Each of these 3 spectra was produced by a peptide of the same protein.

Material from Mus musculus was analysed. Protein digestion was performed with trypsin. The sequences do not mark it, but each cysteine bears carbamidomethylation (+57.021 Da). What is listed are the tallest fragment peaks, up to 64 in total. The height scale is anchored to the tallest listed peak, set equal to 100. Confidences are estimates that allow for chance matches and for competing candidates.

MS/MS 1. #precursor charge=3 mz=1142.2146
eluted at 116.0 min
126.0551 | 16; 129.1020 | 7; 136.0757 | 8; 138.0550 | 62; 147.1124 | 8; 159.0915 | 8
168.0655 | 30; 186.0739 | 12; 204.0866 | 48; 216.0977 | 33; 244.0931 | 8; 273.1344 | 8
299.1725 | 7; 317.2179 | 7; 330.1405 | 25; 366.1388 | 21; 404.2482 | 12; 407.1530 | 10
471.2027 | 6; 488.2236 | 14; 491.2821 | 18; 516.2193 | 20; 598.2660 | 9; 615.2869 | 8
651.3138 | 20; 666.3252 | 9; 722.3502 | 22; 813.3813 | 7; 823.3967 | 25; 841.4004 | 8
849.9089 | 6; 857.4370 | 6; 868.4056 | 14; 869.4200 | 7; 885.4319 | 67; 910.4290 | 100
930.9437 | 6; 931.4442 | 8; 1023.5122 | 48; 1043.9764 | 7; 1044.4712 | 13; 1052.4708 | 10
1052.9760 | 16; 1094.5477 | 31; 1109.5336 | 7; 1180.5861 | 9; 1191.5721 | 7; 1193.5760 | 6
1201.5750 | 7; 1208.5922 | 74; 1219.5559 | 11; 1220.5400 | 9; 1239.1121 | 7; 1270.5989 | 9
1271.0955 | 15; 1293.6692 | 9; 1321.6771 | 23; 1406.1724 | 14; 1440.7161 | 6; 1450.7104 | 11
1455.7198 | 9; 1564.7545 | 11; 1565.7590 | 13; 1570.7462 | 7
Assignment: TNNWVNRPPTLM[Oxidation]EQYNEINAISTACSSGLK
Match confidence: confident, 99%
Next best: none
Fragment assignments: 147.1124 (y1), 317.2179 (y3), 404.2482 (y4), 491.2821 (y5), 651.3138 (y6), 722.3502 (y7), 823.3967 (y8), 910.4290 (y9), 1023.5122 (y10), 1094.5477 (y11), 1208.5922 (y12), 1321.6771 (y13), 1450.7104 (y14), 1564.7545 (y15), 1270.5989 (y23^2), 216.0977 (b2), 330.1405 (b3), 516.2193 (b4), 615.2869 (b5), 885.4319 (b7), 1180.5861 (b10), 1293.6692 (b11), 1440.7161 (b12), 930.9437 (b15^2), 1052.4708 (b17^2), 129.1020 (y1-H2O), 1191.5721 (y12-NH3), 598.2660 (b5-NH3), 868.4056 (b7-NH3), 1043.9764 (b17-NH3^2), 488.2236 (a4), 857.4370 (a7), 244.0931 (internal NE), 299.1725 (internal INA), 407.1530 (internal YNE), 136.0757 (imm Y), 159.0915 (imm W), 931.4442 (b15^2 M+1), 1044.4712 (b17-NH3^2 M+1), 1052.9760 (b17^2 M+1), 1271.0955 (y23^2 M+1), 1565.7590 (y15 M+1)

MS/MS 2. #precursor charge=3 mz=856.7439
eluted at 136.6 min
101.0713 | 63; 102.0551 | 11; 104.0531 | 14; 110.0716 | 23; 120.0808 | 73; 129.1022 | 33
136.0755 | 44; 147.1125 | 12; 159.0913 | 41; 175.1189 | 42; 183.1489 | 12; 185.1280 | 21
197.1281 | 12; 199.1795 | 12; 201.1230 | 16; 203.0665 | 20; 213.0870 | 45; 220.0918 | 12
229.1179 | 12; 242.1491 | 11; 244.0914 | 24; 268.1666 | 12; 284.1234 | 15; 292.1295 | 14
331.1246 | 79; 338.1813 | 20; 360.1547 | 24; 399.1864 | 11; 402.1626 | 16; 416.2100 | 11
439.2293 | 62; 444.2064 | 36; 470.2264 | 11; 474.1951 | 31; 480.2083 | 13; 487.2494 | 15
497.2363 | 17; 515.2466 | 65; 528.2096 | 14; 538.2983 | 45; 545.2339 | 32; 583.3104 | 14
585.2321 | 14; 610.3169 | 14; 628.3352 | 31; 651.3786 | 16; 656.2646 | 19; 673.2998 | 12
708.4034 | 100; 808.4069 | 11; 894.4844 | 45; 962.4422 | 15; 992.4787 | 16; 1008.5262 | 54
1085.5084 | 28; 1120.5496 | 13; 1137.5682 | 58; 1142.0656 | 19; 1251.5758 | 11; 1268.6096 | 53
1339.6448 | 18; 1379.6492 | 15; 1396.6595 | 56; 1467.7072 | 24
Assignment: SDQIALPDFNAGAMENWGLVTYR
Match confidence: confident, 99%
Next best: none
Fragment assignments: 175.1189 (y1), 338.1813 (y2), 439.2293 (y3), 538.2983 (y4), 651.3786 (y5), 708.4034 (y6), 894.4844 (y7), 1008.5262 (y8), 1137.5682 (y9), 1268.6096 (y10), 1339.6448 (y11), 1396.6595 (y12), 1467.7072 (y13), 203.0665 (b2), 331.1246 (b3), 444.2064 (b4), 515.2466 (b5), 628.3352 (b6), 1120.5496 (y9-NH3), 1251.5758 (y10-NH3), 1379.6492 (y12-NH3), 962.4422 (y17-NH3^2), 497.2363 (b5-H2O), 610.3169 (b6-H2O), 487.2494 (a5), 185.1280 (internal IA), 201.1230 (internal VT), 213.0870 (internal PD), 242.1491 (internal QI), 244.0914 (internal DQ), 360.1547 (internal PDF), 474.1951 (internal PDFN), 545.2339 (internal PDFNA), 101.0713 (imm Q), 102.0551 (imm E), 104.0531 (imm M), 120.0808 (imm F), 136.0755 (imm Y), 159.0913 (imm W)

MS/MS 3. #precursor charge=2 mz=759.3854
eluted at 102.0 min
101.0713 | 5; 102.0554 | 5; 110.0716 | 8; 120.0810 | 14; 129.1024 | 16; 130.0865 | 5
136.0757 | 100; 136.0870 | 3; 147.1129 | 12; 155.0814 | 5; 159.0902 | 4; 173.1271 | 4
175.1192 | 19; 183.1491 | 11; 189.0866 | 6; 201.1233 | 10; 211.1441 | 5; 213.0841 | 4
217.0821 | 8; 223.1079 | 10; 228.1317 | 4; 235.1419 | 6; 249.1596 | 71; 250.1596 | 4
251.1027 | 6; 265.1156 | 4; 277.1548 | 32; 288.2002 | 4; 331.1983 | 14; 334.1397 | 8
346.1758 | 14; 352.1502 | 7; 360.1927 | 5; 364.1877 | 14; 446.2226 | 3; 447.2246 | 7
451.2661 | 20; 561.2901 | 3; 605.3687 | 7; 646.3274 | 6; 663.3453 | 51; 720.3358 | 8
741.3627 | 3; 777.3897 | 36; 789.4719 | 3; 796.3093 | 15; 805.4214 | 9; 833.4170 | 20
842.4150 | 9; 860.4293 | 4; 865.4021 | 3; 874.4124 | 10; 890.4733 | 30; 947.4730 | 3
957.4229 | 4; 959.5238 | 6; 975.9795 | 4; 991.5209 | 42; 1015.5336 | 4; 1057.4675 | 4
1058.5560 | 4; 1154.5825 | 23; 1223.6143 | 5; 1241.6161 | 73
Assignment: YLSYTLNPDYIR
Match confidence: confident, 99%
Next best: none
Fragment assignments: 175.1192 (y1), 288.2002 (y2), 451.2661 (y3), 663.3453 (y5), 777.3897 (y6), 890.4733 (y7), 991.5209 (y8), 1154.5825 (y9), 1241.6161 (y10), 277.1548 (b2), 364.1877 (b3), 1223.6143 (y10-H2O), 346.1758 (b3-H2O), 249.1596 (a2), 173.1271 (internal LS-CO), 201.1233 (internal LS), 223.1079 (internal SY-CO), 251.1027 (internal SY), 334.1397 (internal SYT-H2O), 352.1502 (internal SYT), 136.0757 (imm Y)

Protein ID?
Aminopeptidase N (Anpep, P97449).

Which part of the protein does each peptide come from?
SDQIALPDFNAGAMENWGLVTYR (340-362), TNNWVNRPPTLMEQYNEINAISTACSSGLK (736-765), YLSYTLNPDYIR (843-854).

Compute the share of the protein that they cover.
The covered part amounts to 65 of 966 residues (7%).